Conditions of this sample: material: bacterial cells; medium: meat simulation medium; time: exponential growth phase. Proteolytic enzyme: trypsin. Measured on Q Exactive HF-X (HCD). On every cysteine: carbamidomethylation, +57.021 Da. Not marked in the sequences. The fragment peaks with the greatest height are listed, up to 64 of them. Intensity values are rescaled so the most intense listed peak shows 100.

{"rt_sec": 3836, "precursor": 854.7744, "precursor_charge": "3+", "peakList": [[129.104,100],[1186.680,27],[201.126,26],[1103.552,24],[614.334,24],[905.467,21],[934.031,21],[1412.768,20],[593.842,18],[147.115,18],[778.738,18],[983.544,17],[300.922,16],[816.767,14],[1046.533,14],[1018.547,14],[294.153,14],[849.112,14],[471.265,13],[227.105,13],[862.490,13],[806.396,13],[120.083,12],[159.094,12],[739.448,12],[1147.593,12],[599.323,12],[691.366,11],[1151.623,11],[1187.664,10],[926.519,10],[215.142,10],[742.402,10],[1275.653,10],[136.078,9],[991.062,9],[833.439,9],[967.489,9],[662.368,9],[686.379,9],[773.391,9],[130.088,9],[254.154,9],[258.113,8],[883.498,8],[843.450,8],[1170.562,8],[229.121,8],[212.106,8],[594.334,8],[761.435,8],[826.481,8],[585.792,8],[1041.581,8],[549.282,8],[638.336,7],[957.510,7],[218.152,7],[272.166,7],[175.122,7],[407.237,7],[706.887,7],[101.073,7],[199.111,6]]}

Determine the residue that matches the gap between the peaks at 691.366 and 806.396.
The separation is 115.030, consistent with aspartate (D) at residue mass 115.027.

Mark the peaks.
y(1) (147.115); y(2) (294.153); y(3) (407.237); y(5) (691.366); y(6) (806.396); y(7) (905.467); y(8) (1018.547); y(9) (1147.593); y(10) (1275.653); y(10)^2+ (638.336); y(16)^2+ (967.489); y(18)^2+ (1046.533); y(19)^2+ (1103.552); y(20)^3+ (778.738); b(2) (229.121); b(4) (471.265); y(1)-H2O (129.104); y(1)-NH3 (130.088); y(6)-CH4SO (742.402); b(11)-H2O (1170.562); b(11)-H2O^2+ (585.792); a(2) (201.126); prec-CH4SO^3+ (833.439); internal-GTL-H2O (254.154); internal-GTL (272.166); Q immonium (101.073); F immonium (120.083)

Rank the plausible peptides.
DLKNGTLTEESVQEIVDHFIM[Oxidation]K
Match probability: 0.99
Likely interfering peptide: FLHTLSNLGPAPEPNLTVLWSTR (3+), giving y(1) (175.122); y(4) (549.282); y(5) (662.368); y(6) (761.435); y(7) (862.490); b(8) (926.519); b(9) (983.544); y(10) (1186.680); y(12) (1412.768)